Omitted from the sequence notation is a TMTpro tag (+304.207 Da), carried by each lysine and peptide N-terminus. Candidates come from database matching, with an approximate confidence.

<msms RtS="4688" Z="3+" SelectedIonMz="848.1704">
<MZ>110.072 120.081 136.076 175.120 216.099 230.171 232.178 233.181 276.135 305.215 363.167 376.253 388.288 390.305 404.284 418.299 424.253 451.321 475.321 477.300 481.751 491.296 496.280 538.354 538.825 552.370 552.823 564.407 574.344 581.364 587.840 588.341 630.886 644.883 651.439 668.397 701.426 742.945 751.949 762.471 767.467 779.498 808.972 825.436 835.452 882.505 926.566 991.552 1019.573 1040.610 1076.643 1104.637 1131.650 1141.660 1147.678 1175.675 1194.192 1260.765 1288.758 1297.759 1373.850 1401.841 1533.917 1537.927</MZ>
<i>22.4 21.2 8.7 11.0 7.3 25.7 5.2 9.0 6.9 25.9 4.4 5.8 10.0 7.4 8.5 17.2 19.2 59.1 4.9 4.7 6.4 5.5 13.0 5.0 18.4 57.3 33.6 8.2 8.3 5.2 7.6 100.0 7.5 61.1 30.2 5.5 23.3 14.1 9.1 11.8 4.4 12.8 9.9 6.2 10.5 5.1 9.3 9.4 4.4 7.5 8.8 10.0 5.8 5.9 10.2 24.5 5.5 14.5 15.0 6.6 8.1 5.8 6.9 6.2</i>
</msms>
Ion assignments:
| m/z | ion |
|---|---|
| 451.321 | y1 |
| 552.370 | y2 |
| 651.439 | y3 |
| 779.498 | y4 |
| 926.566 | y5 |
| 1040.610 | y6 |
| 1141.660 | y7 |
| 424.253 | b5^2 |
| 991.552 | b7 |
| 496.280 | b7^2 |
| 1104.637 | b8 |
| 552.823 | b8^2 |
| 1175.675 | b9 |
| 588.341 | b9^2 |
| 1288.758 | b10 |
| 644.883 | b10^2 |
| 1401.841 | b11 |
| 701.426 | b11^2 |
| 751.949 | b12^2 |
| 808.972 | b13^2 |
| 882.505 | b14^2 |
| 762.471 | y4-NH3 |
| 767.467 | y11-H2O^2 |
| 742.945 | b12-H2O^2 |
| 1076.643 | a8 |
| 1147.678 | a9 |
| 1260.765 | a10 |
| 1373.850 | a11 |
| 216.099 | int(TN) |
| 276.135 | int(FQ) |
| 363.167 | int(TNF) |
| 120.081 | immonium F |
| 305.215 | whole tag |
Assignment: RTAVDSGIALLTNFQVTK
Est. probability: 99%
Other contenders: none
Mods: only the fixed ones | Calculated monoisotopic mass: 2541.4776 Da | Mass error: +4.6 ppm | Matched intensity: 71% | Bonds covered: 12 of 17 | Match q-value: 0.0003 | Source protein: Carbamoyl-phosphate synthase [ammonia], mitochondrial (Cps1, Q8C196) | Species: Mus musculus | Residues the ladder does not order: R1-D5, S6-G7

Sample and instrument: Source species: Mus musculus. Protein cleavage by trypsin. MS2 spectra: HCD, acquired on Orbitrap Exploris 480.